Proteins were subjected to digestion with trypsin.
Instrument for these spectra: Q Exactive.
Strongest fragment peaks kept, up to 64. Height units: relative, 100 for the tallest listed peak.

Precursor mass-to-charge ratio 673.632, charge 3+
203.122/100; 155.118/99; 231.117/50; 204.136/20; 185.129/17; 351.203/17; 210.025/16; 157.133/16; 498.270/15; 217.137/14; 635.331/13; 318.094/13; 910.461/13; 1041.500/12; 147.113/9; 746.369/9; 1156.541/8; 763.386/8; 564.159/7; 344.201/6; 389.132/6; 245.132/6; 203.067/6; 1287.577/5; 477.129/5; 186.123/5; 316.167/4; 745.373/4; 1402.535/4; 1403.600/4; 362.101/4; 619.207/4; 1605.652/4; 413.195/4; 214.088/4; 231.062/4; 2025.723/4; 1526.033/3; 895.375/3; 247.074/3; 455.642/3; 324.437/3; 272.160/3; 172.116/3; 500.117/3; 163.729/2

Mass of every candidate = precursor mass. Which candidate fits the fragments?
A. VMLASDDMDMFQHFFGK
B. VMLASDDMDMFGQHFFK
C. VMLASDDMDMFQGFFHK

The peptide is VMLASDDMDMFQHFFGK (A).

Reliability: confident
Fragment matches: 203.12 [a2]; 231.12 [b2]; 204.14 [y2]; 185.13 [int(LA)]; 351.20 [y3]; 157.13 [int(LA-28)]; 498.27 [y4]; 217.14 [int(ML-28)]; 635.33 [y5]; 318.09 [int(SDD)]; 910.46 [y7]; 1041.50 [y8]; 147.11 [y1]; 746.37 [y6-17]; 1156.54 [y9]; 763.39 [y6]; 344.20 [b3]; 389.13 [int(ASDD)]; 245.13 [int(ML)]; 203.07 [int(SD)]; 1287.58 [y10]; 477.13 [int(DDMD)]; 186.12 [y2-18]; 316.17 [int(MLA)]; 362.10 [int(DDM)]; 413.20 [int(FQH)]; 231.06 [int(DD)]; 247.07 [int(DM)]; 272.16 [int(LAS)]